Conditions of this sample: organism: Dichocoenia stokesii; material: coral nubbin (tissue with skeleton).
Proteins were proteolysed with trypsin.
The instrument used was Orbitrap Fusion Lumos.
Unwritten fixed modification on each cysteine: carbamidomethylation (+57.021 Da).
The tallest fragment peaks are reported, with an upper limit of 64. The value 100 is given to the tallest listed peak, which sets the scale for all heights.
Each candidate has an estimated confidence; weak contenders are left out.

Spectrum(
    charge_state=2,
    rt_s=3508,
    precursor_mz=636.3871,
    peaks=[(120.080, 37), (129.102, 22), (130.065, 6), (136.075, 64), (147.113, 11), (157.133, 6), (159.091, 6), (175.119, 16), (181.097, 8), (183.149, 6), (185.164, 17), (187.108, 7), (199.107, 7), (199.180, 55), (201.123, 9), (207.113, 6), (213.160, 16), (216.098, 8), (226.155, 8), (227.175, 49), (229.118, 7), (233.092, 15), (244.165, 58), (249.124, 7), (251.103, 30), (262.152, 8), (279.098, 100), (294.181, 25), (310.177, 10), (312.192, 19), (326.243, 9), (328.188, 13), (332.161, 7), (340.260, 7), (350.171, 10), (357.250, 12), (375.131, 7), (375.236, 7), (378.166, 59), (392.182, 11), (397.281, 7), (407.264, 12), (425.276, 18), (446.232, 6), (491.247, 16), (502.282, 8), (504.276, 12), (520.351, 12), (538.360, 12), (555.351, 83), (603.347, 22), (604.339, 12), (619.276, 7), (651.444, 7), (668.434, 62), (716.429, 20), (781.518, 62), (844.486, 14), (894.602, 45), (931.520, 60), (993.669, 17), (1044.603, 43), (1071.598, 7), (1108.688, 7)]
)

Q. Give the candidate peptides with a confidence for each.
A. YDVLILPTIPK (99%)

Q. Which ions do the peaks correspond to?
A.
279.098,b2
555.351,y5
136.075,imm. Y
668.434,y6
781.518,y7
378.166,b3
244.165,y2
894.602,y8
251.103,a2
294.181,int(LPT-H2O)
129.102,y1-H2O
312.192,int(LPT)
425.276,int(ILPT)
993.669,y9
185.164,int(VL-CO)
213.160,int(VL)
491.247,b4
328.188,int(DVL)
357.250,y3
604.339,b5
147.113,y1
350.171,a3
326.243,int(VLI)
181.097,int(PT-H2O)
226.155,y2-H2O
199.107,int(PT)
1108.688,y10
Apparently also in the isolation window: LLISQLVELSR (2+), giving y1 175.119, b2 227.175, y2 262.152, b3 340.260, y3 375.236, y4 504.276, y5 603.347, y6 716.429, y7 844.486, y8 931.520, y9 1044.603